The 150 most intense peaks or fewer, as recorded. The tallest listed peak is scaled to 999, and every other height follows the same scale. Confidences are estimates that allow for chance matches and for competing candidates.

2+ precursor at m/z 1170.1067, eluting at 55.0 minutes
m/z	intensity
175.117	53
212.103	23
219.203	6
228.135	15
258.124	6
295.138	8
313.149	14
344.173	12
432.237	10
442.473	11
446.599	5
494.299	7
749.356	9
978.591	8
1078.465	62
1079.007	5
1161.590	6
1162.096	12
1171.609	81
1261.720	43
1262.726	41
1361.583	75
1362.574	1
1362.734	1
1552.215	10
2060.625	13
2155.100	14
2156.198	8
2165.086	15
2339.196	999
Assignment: AIPNTLVLRPADAEETSEAWR (prob. 60%)
Ions assigned: y1 175.117 | y2-NH3 344.173 | y3 432.237 | y6 749.356 | b9 978.591 | y9 1078.465 | p-NH3 2+ 1161.590 | p-NH3 2+ 13C 1162.096 | b12 1261.720 | b12 13C 1262.726 | y12 1361.583 | y19 2155.100 | b20 2165.086 | p 2339.196

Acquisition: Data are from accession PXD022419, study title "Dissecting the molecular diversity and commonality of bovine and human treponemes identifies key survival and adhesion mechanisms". Recorded for this sample: material: cell pellet. Protease: trypsin. Analysis was carried out on Q Exactive.